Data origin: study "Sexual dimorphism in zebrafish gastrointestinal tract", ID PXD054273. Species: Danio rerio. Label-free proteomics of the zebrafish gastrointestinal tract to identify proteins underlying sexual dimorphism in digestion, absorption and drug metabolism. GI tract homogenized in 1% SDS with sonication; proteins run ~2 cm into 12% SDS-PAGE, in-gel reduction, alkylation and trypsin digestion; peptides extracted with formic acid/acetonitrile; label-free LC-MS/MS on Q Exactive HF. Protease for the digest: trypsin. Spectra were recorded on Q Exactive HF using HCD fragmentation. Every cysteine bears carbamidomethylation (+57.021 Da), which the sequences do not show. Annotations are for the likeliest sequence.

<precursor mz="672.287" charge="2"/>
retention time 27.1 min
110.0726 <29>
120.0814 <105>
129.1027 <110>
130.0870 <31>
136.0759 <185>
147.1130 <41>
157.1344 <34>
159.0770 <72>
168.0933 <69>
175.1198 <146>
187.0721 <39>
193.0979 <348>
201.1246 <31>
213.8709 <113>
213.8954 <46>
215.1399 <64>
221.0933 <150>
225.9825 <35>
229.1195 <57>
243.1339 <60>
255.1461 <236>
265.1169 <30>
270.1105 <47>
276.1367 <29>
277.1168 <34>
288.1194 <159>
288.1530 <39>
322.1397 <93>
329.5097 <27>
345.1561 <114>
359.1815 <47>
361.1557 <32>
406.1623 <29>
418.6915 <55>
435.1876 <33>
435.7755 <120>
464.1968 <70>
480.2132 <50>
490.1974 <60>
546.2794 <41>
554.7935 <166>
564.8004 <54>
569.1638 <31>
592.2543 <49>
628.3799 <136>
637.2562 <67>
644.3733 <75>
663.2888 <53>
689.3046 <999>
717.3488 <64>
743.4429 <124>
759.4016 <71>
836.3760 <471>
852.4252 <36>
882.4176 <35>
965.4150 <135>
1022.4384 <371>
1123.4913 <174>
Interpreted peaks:
120.0814  immonium F
136.0759  immonium Y
159.0770  internal-TG
175.1198  y(1)
187.0721  internal-GE
193.0979  a(2)
221.0933  b(2)
270.1105  internal-TGE-H2O
288.1194  internal-TGE
322.1397  b(3)
345.1561  y(5)²⁺
361.1557  b(4)-H2O
418.6915  y(6)²⁺
435.1876  internal-TGEF
464.1968  y(3)
490.1974  b(5)-H2O
592.2543  y(4)
637.2562  b(6)-H2O
663.2888  precursor-H2O²⁺
689.3046  y(5)
836.3760  y(6)
965.4150  y(7)
1022.4384  y(8)
1123.4913  y(9)
Sequence: GYTGEFPQCER (confidence 99%)
PTMs: only the fixed ones
Formula: C57H82N16O20S
Species: Danio rerio
Observed mass: 1342.559 Da
Order not fixed by the main ion series: G1-Y2, C9-E10